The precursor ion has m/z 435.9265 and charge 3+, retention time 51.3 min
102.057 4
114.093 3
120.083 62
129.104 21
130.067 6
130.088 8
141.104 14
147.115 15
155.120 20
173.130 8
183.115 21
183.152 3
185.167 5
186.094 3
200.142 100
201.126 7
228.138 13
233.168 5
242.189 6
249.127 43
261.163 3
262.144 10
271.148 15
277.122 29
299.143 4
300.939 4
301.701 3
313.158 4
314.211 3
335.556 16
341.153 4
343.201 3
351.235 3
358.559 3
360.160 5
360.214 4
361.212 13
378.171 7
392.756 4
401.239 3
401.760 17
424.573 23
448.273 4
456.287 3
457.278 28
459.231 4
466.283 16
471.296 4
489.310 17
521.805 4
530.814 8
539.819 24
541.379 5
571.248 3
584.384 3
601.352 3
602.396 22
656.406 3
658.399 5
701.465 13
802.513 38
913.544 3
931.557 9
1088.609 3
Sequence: NIFETVIKVDK
ID confidence: confident
Elemental formula: C60H100N14O18 | Theoretical neutral mass: 1304.7340 Da | Precursor mass error: +18.1 ppm | Explained intensity: 79% | Backbone bonds with an ion: 9 of 10 | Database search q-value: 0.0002 | Observed mass: 1304.758 Da | Order not fixed by the main ion series: N1-I2
Peak labels:
m/z 102.057: imm E
m/z 120.083: imm F
m/z 129.104: y1-H2O
m/z 130.088: y1-NH3
m/z 147.115: y1
m/z 173.130: int. TV-CO
m/z 183.115: int. TV-H2O
m/z 200.142: a2
m/z 201.126: int. TV
m/z 228.138: b2
m/z 233.168: int. IF-CO
m/z 242.189: int. IK
m/z 249.127: int. FE-CO
m/z 261.163: int. IF
m/z 262.144: y2
m/z 277.122: int. FE
m/z 301.701: y5²⁺
m/z 314.211: int. TVI
m/z 343.201: y3-H2O
m/z 351.235: y6²⁺
m/z 360.160: int. FET-H2O
m/z 360.214: y9³⁺
m/z 361.212: y3
m/z 378.171: int. FET
m/z 392.756: y7-H2O²⁺
m/z 401.760: y7²⁺
m/z 456.287: int. IKVD
m/z 457.278: y8-H2O²⁺
m/z 466.283: y8²⁺
m/z 471.296: y4-H2O
m/z 489.310: y4
m/z 530.814: y9-H2O²⁺
m/z 539.819: y9²⁺
m/z 584.384: y5-H2O
m/z 602.396: y5
m/z 701.465: y6
m/z 802.513: y7
m/z 913.544: y8-H2O
m/z 931.557: y8

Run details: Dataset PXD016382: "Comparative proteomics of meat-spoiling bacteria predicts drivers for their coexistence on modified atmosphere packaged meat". The sample: material: bacterial cells; medium: meat simulation medium; time: exponential growth phase. The protein sample was treated with trypsin for digestion. Mass spectrometer Q Exactive HF-X, fragmentation HCD.